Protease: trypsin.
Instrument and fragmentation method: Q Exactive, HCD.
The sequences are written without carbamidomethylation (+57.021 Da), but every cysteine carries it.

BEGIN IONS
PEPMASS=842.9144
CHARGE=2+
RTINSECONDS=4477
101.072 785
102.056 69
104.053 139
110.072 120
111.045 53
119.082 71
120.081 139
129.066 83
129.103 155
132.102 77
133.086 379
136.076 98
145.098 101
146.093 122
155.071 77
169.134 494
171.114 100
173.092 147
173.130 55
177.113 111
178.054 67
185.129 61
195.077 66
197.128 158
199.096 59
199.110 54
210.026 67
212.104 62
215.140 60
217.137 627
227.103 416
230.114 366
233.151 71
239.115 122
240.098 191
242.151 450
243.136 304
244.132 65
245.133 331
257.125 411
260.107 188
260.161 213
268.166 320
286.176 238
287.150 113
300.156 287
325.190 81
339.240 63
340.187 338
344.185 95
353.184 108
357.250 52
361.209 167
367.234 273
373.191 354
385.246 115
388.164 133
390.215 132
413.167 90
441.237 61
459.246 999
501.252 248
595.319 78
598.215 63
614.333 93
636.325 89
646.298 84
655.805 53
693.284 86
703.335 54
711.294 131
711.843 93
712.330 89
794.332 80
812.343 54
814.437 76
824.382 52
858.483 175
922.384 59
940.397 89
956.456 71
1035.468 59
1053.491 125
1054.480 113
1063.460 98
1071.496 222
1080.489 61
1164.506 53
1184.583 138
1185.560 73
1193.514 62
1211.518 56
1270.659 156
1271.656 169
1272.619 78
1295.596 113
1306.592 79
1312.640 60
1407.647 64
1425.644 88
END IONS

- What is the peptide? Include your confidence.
  #1 LMQQIDEDHTLTQL 99%

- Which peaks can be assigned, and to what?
  immonium Q at 101.072 | a2 at 217.137 | y2-H2O at 242.151 | b3 at 373.191 | b2 at 245.133 | y2-NH3 at 243.136 | b4 at 501.252 | y9 at 1071.496 | y2 at 260.161 | y3 at 361.209 | immonium M at 104.053 | y10 at 1184.583 | MQQ internal at 388.164 | y9-H2O at 1053.491 | immonium H at 110.072 | y9-NH3 at 1054.480 | y3-NH3 at 344.185 | y12-H2O 2+ at 711.843 | b5 at 614.333 | b6-NH3 at 712.330 | y1 at 132.102 | immonium E at 102.056 | b12-H2O at 1407.647 | b10-H2O at 1193.514 | y11 at 1312.640

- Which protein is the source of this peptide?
  Coatomer subunit epsilon (Mp_1g28220, A0AAF6AV57), residues 159 to 172 (other genes whose proteins hold it: 1).